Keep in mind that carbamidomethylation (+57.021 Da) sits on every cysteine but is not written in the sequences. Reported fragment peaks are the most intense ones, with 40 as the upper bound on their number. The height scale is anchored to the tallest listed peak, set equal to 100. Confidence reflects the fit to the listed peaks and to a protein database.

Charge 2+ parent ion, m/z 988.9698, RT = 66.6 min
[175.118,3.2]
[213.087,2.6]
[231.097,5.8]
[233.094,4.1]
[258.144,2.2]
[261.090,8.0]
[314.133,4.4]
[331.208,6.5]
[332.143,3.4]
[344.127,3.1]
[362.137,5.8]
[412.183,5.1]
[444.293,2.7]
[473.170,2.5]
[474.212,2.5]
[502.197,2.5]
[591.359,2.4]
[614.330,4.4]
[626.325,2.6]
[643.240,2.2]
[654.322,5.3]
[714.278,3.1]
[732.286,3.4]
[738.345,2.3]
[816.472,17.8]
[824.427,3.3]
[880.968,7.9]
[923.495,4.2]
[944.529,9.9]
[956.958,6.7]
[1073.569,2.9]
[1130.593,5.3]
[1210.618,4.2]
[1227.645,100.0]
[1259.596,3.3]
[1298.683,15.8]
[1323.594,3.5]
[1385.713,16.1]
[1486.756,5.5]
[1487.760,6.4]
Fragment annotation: y1 175.118; y3 331.208; y4 444.293; y5 591.359; y7 816.472; y8 944.529; y9 1073.569; y10 1130.593; y11 1227.645; y11^2+ 614.330; y12 1298.683; y13 1385.713; y14 1486.756; b2 261.090; b3 362.137; y11-17 1210.618; b3-18 344.127; b4-18 473.170; b7-18 732.286; a2 233.094; ET-18 internal 213.087; ET internal 231.097; TET-18 internal 314.133; TET internal 332.143; PGEQ internal 412.183; y14 13C 1487.760
Candidates, best first:
- METETSAPGEQPQFLGVR, probability 99%
Modified residues: none
Chemical formula: C84H133N23O30S
Theoretical neutral mass: 1975.9309 Da
Share of listed intensity explained: 83%
Protein: Electrogenic sodium bicarbonate cotransporter 4 (SLC4A5, Q9BY07)
Residues the ladder does not order: M1-E2, P12-Q13, G16-V17

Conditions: Sample origin: Homo sapiens. Sample conditions: material: retinal pigment epithelium, organelle-enriched fraction; clinical group: early AMD (Minnesota Grading System stage 2). The enzyme used for digestion was trypsin. The data come from Orbitrap Fusion Lumos.